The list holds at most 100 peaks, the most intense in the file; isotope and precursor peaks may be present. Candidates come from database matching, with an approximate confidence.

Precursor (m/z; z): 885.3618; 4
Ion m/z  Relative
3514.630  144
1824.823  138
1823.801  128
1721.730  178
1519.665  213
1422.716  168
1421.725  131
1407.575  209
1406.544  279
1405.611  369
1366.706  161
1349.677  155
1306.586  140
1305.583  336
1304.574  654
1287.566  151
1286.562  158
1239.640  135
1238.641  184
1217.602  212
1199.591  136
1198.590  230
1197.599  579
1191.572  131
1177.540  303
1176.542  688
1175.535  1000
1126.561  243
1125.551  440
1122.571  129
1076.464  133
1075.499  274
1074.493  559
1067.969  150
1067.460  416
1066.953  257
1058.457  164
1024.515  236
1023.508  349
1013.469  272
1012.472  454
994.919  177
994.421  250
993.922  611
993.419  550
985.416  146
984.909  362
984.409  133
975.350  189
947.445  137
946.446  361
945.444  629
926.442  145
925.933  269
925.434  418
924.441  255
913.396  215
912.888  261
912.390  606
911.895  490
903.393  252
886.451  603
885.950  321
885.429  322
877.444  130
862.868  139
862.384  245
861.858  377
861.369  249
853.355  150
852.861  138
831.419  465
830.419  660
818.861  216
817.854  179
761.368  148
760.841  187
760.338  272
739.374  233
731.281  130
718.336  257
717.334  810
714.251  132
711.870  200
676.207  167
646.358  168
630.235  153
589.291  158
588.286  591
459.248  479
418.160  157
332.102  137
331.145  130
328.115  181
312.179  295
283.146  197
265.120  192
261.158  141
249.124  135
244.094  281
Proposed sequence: GLC[Carbamidomethyl]GNNDDESTNEFYTSDNTETEDIEEFHR (confidence 0.99)
Modified residues: carbamidomethylation on C3; Bonds covered: 18 of 29; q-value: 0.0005; Observed mass: 3537.418 Da; Order not fixed by the main ion series: G1-C3, G4-D7, D8-E9, S10-E13, N19-T20, H29-R30
Marked peaks: 244.094 int. NE, 265.120 int. YT, 312.179 y_2, 331.145 b_3, 332.102 int. C[Carbamidomethyl]GN, 418.160 int. TSDN, 459.248 y_3, 588.286 y_4, 589.291 y_4 isotope, 714.251 b_7-17, 717.334 y_5, 718.336 y_5 isotope, 731.281 b_7, 760.338 y_12(2+), 760.841 y_12(2+) isotope, 817.854 y_13(2+), 830.419 y_6, 831.419 y_6 isotope, 852.861 y_14-17(2+), 853.355 y_14-17(2+) isotope, 861.369 y_14(2+), 911.895 y_15(2+), 912.390 y_15(2+) isotope, 912.888 y_15(2+) 2nd isotope, 913.396 y_15(2+) 3rd isotope, 945.444 y_7, 946.446 y_7 isotope, 947.445 y_7 2nd isotope, 975.350 b_9, 984.409 y_16-18(2+), 984.909 y_16-17(2+), 985.416 y_16-17(2+) isotope, 993.419 y_16(2+), 993.922 y_16(2+) isotope, 994.421 y_16(2+) 2nd isotope, 994.919 y_16(2+) 3rd isotope, 1058.457 y_17-17(2+), 1066.953 y_17(2+), 1067.460 y_17(2+) isotope, 1067.969 y_17(2+) 2nd isotope, 1074.493 y_8, 1075.499 y_8 isotope, 1175.535 y_9, 1176.542 y_9 isotope, 1177.540 y_9 2nd isotope, 1286.562 y_10-18, 1287.566 y_10-18 isotope, 1304.574 y_10, 1305.583 y_10 isotope, 1306.586 y_10 2nd isotope, 1519.665 y_12, 1721.730 y_14

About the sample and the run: Digestion was done with trypsin. Acquired with HCD fragmentation.